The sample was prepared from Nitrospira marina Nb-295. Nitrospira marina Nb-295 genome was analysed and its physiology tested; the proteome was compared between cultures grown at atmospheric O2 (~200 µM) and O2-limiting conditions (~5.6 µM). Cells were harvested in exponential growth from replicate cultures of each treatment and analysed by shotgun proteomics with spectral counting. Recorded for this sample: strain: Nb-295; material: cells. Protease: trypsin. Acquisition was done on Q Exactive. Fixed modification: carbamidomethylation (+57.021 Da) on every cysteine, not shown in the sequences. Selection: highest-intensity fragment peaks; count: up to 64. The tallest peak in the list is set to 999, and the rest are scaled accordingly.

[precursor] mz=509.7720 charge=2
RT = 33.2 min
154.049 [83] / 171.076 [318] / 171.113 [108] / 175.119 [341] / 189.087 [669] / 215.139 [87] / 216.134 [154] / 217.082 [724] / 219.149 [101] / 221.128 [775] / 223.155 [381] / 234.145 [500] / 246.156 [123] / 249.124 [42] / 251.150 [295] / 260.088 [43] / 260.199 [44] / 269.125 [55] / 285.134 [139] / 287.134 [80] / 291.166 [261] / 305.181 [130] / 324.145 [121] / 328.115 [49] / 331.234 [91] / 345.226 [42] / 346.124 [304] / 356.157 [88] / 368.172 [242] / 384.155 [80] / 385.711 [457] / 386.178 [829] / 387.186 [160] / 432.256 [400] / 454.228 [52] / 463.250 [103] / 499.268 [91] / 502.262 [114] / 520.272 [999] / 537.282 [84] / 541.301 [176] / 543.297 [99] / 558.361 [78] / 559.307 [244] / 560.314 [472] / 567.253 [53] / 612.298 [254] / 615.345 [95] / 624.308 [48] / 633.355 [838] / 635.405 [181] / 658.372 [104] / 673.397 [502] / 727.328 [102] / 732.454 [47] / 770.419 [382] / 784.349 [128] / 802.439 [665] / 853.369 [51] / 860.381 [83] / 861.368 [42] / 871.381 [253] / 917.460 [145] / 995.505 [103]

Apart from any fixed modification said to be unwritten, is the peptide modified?
No.

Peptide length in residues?
Number of residues: 10.

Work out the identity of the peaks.
234.145	y2
305.181	y3
463.250	y5
520.272	y6
633.355	y7
770.419	y8
385.711	y8++
249.124	b2
386.178	b3
499.268	b4
216.134	y2-H2O
502.262	y6-H2O
615.345	y7-H2O
368.172	b3-H2O
221.128	a2
287.134	internal GGTA

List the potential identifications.
#1 TFHIGGTASK - firm, 99%

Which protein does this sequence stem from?
DNA-directed RNA polymerase subunit beta' (rpoC, A0A0K2G9J9, Nitrospira moscoviensis), residues 916 to 925; it is shared, with other genes numbering 1.

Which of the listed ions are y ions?
y2, y3, y5, y6, y7 and y8.

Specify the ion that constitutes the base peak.
Identity of m/z 520.272: y6 - the last 6 residues (GGTASK), charge 1+.